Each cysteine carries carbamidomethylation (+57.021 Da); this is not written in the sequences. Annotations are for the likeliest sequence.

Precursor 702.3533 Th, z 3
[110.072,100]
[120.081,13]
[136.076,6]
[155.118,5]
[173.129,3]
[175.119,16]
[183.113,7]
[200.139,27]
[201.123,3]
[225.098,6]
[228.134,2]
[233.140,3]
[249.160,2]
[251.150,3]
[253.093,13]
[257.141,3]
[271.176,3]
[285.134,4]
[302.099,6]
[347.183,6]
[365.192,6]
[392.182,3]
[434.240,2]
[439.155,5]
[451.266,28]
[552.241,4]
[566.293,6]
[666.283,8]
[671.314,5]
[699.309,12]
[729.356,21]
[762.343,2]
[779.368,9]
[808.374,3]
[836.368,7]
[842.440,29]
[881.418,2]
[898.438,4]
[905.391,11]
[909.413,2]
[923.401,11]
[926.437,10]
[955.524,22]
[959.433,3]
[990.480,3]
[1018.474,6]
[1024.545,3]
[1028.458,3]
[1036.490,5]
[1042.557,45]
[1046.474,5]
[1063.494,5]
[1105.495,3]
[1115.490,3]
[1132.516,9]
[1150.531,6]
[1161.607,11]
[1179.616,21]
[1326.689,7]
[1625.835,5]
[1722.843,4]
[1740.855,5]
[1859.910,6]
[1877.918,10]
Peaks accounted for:
110.072: imm H
120.081: imm F
136.076: imm Y
173.129: internal-SI-CO
175.119: y1+
183.113: internal-SI-H2O
200.139: a2+
201.123: internal-SI
225.098: internal-HS
228.134: b2+
251.150: internal-LH
253.093: internal-HD
257.141: internal-FH-CO
271.176: y2-NH3+
285.134: internal-FH
302.099: internal-DGE
347.183: b3-H2O+
365.192: b3+
392.182: internal-LYD
434.240: y3-NH3+
439.155: internal-HDGE
451.266: y3+
566.293: y4+
666.283: b6+
729.356: y5+
762.343: b7-NH3+
779.368: b7+
842.440: y6+
898.438: a8+
926.437: b8+
955.524: y7+
1024.545: y8-H2O+
1042.557: y8+
1046.474: b9-NH3+
1063.494: b9+
1132.516: b10-H2O+
1150.531: b10+
1161.607: y9-H2O+
1179.616: y9+
1326.689: y10+
1625.835: y13+
1722.843: y14-H2O+
1740.855: y14+
1859.910: y15-H2O+
1877.918: y15+
Call: NLHDGELFHSILYDYIR, probability 99%
Modified residues: none; Elemental formula: C97H141N25O28; Error: +0.1 ppm; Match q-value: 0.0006; Measured neutral mass: 2104.038 Da; Stretches of unproven order: N1-L2, G5-E6, Y15-I16

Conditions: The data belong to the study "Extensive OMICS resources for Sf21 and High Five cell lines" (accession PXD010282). Organisms in this study: Spodoptera frugiperda and Trichoplusia ni. Proteogenomic resource study building genome assemblies and gene predictions for the insect cell lines Sf21 (Spodoptera frugiperda) and High Five (Trichoplusia ni). Deep proteomes of each cell line were acquired to validate predicted genes; there is no experimental treatment. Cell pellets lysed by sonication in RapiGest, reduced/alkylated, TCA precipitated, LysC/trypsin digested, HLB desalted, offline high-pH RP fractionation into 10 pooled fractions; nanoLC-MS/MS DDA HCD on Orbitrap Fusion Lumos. The sample: strain: Sf21; material: cells; extract: tryptic peptides, high pH reversed-phase prefractionated; method: MaxQuant Andromeda peak list, HCD FTMS. Proteins were cut into peptides with trypsin. Multiply charged fragments may be listed at their singly charged m/z, since the data were charge-deconvoluted.